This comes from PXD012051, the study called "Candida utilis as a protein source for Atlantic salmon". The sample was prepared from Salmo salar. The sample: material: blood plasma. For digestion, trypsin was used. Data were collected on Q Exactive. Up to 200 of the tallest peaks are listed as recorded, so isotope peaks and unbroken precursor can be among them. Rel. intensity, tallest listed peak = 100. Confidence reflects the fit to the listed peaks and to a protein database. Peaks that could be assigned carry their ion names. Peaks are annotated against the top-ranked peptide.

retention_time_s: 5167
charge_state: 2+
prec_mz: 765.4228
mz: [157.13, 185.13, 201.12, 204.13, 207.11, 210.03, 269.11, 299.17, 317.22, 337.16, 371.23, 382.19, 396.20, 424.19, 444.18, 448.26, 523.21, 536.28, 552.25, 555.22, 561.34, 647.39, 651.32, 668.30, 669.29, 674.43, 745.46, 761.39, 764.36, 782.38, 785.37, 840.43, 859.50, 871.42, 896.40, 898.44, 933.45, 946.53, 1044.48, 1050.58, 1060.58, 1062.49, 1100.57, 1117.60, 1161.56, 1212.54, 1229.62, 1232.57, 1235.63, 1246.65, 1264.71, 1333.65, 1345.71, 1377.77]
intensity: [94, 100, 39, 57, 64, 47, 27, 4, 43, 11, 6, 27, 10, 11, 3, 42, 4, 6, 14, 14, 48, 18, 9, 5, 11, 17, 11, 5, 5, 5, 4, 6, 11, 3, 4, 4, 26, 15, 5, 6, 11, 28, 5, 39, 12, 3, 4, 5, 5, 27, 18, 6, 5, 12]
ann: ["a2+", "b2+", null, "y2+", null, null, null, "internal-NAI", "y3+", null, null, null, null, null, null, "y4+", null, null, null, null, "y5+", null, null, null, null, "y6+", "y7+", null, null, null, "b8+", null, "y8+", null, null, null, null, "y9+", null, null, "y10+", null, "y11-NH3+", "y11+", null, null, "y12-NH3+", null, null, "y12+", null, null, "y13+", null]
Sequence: AIVEGNSNAILMLGK, confident
PTMs: none
Mass error: +1.8 ppm
Matched intensity: 53%
Bonds covered: 12 of 14
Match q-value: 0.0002
Protein match: Angiotensinogen (ANGT, B5X4A7)
Measured neutral mass: 1528.831 Da
Peptide ends: one end was not made by the enzyme